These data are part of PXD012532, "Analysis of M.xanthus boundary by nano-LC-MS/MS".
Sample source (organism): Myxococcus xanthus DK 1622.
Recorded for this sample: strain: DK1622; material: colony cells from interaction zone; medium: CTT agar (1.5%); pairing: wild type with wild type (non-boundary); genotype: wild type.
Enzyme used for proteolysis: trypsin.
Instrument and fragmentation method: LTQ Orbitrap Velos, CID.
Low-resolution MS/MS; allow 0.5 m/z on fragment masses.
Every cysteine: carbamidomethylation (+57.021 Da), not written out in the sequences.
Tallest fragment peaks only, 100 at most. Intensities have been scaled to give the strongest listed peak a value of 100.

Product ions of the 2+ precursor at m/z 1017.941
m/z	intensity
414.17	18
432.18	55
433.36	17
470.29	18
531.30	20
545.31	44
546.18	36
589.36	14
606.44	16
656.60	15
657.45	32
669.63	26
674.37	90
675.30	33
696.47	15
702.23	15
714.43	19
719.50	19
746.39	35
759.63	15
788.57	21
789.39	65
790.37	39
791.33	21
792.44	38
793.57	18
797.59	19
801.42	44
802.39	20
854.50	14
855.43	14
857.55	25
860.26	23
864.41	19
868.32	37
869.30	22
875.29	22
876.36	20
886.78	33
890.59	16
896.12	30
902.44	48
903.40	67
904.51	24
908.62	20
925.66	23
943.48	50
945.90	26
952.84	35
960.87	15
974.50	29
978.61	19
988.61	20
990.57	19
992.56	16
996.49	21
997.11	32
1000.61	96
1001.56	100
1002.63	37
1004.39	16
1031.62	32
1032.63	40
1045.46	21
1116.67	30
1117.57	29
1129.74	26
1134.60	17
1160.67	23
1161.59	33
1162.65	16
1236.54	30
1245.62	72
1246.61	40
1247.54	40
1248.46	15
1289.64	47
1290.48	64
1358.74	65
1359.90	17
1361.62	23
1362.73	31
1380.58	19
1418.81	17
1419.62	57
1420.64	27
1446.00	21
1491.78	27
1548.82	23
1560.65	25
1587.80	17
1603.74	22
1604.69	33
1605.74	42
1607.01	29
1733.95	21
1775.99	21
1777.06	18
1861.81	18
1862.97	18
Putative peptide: LGEMGEEEEELDELQER
Posterior probability: 99%
Modifications: none
Chemical formula: C82H131N21O37S
Share of listed intensity explained: 25%
Bonds covered: 10 of 16
Measured neutral mass: 2033.867 Da
Termini: one end was not made by the enzyme
Fragment matches: 414.17 is y3-H2O or b4-NH3, 432.18 is y3, 433.36 is y3 isotope, 470.29 is b5-H2O, 545.31 is y4, 589.36 is a6, 674.37 is y5, 675.30 is y5 isotope, 746.39 is b7, 789.39 is y6, 790.37 is y6 isotope, 868.32 is y14++, 875.29 is b8, 902.44 is y7, 1004.39 is b9, 1031.62 is y8, 1160.67 is y9, 1289.64 is y10, 1361.62 is b12, 1603.74 is b14, 1604.69 is y13